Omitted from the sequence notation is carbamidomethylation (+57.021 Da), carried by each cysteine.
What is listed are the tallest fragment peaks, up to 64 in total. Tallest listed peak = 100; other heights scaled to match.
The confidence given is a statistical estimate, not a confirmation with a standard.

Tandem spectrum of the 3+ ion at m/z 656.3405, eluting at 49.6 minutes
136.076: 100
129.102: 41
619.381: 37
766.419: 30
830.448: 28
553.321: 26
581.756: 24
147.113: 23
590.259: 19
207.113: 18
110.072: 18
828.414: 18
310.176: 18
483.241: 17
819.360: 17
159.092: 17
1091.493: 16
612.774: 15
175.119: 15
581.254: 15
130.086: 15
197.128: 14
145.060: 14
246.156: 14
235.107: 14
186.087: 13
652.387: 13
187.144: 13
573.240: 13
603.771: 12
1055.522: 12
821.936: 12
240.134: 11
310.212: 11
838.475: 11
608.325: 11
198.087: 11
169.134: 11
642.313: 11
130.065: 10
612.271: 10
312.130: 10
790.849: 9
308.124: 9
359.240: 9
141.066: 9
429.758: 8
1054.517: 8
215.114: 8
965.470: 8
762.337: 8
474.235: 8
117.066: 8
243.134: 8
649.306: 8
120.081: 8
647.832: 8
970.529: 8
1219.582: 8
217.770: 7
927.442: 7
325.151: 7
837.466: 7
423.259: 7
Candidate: SGYQGRPVMDEKPVLYK (firm)
Modified residues: none
Chemical formula: C88H139N23O26S
Calculated mass: 1965.9982 Da
Backbone bonds with an ion: 9 of 16
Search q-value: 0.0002
Protein: RNA helicase (A0A0F7SU19)
Species: Phaffia rhodozyma
Precursor neutral mass: 1966.000 Da
Order not fixed by the main ion series: S1-G2, G5-R6, P7-D10, E11-K12, P13-V14
Identified fragments: 117.066: a(2) | 129.102: y(1)-18 | 130.086: y(1)-17 | 136.076: Imm-Y | 145.060: b(2) | 147.113: y(1) | 308.124: b(3) | 310.176: y(2) | 310.212: internal PVL | 423.259: y(3) | 429.758: y(7)-18^2+ | 608.325: y(15)^3+ | 619.381: y(5) | 649.306: b(6) | 766.419: y(13)^2+ | 821.936: y(14)-17^2+ | 830.448: y(14)^2+ | 1091.493: b(10)
Apparently also in the isolation window: GGAGSGGGSCYGCGQVGHLAR, 3+, precursor 655.62. Ions: 175.119: y(1) | 186.087: b(3) | 246.156: y(2) | 359.240: y(3) | 553.321: y(5) | 652.387: y(6) | 837.466: y(8) | 1054.517: y(10)

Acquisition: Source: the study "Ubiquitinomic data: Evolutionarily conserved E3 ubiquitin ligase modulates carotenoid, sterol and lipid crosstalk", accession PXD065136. Species sampled: Phaffia rhodozyma. Digest: trypsin. Setup: Q Exactive HF-X, HCD.